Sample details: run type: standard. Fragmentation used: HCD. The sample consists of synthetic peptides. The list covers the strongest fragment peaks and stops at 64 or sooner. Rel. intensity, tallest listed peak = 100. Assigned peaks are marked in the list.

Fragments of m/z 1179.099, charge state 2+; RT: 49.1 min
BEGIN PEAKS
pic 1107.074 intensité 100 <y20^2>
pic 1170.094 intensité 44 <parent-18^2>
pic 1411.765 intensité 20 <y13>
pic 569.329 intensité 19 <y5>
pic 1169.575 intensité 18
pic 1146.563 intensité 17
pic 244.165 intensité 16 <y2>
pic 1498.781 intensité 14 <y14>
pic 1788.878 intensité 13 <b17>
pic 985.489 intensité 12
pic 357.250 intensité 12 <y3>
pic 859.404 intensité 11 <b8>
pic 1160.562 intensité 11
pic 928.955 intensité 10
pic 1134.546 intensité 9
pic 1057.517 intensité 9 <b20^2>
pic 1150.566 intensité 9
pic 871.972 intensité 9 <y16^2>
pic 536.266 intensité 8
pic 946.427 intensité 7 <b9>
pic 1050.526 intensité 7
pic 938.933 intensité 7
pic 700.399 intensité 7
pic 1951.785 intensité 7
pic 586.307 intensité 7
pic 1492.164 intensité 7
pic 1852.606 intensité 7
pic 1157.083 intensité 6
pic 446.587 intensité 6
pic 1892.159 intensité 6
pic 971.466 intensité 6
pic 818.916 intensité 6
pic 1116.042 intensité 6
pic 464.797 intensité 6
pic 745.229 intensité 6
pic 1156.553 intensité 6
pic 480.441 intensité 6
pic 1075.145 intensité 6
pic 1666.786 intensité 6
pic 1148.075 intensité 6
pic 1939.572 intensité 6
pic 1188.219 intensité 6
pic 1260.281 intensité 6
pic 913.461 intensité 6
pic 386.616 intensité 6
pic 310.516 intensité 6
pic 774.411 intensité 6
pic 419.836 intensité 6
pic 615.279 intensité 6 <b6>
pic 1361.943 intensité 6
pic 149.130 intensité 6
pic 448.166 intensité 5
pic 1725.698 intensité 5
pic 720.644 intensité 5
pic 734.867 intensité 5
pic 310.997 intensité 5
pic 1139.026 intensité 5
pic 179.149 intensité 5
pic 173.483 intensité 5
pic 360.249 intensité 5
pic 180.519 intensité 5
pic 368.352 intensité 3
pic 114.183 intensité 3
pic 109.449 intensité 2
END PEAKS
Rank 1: GSPPFEMLSPSFRGLGQPDLPK
Confidence: 0.90
PTMs: none | Elemental formula: C107H165N27O31S | Calculated mass: 2356.1886 Da | Bonds covered: 7 of 21 | Neutral mass: 2356.183 Da